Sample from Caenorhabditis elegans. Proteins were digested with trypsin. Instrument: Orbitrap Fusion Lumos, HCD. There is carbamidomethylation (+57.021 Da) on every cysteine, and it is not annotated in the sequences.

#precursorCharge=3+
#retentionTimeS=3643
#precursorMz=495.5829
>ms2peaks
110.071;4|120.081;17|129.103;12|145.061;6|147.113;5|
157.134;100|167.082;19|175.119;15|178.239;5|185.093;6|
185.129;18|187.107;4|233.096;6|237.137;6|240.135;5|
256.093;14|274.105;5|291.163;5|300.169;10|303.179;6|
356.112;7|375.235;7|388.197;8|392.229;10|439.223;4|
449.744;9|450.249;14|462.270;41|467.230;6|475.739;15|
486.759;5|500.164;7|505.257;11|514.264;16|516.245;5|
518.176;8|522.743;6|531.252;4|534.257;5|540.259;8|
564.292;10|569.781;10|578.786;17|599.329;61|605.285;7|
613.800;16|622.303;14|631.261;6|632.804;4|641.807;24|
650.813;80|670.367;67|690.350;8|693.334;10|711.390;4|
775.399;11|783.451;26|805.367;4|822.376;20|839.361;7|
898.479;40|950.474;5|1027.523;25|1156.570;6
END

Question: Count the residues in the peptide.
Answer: 14 residues long.

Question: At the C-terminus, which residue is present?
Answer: R, arginine.

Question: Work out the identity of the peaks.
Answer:
ion	m/z
a2	157.13
y12 2+	650.81
y6	670.37
y5	599.33
y4	462.27
y8	898.48
y7	783.45
y9	1027.52
y12-H2O 2+	641.81
b2	185.13
y10 2+	578.79
y9 2+	514.26
y1	175.12
y11 2+	622.30
int. GSE-H2O	256.09
y9-H2O 2+	505.26
y5 2+	300.17
y10-H2O 2+	569.78
y7 2+	392.23
y8 2+	449.74
y3	375.24
int. GS	145.06
y10	1156.57
int. GSE	274.11
y5-H2O 2+	291.16
imm H	110.07

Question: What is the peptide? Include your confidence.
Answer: AIGSEEDLAHSSIR 99%
Probable co-eluting peptide: EMFEKEENFQR, charge 3, m/z 496.23; its peaks: y2 303.18, y3 450.25, y4 564.29, y5 693.33, y6 822.38, y7 950.47